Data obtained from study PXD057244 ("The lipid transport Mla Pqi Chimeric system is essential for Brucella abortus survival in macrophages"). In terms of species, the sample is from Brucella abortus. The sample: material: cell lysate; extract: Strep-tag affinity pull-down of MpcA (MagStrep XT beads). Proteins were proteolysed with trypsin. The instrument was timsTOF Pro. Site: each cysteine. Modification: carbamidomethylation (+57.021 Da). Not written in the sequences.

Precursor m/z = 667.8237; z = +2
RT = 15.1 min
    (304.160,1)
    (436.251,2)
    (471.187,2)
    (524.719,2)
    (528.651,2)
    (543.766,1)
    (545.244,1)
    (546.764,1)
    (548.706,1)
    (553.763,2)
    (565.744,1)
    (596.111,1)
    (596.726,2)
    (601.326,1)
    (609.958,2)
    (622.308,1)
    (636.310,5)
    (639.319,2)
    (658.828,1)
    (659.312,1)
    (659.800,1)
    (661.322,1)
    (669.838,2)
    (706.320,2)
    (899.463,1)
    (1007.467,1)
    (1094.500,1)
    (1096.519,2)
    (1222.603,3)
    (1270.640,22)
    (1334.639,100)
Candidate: TRDDM[Oxidation]VPLSER [weak, 60%]
Identified fragments:
y2: 304.160
b4-NH3: 471.187
y5: 601.326
precursor-H2O(2+): 658.828
precursor-NH3(2+): 659.312
precursor: 1334.639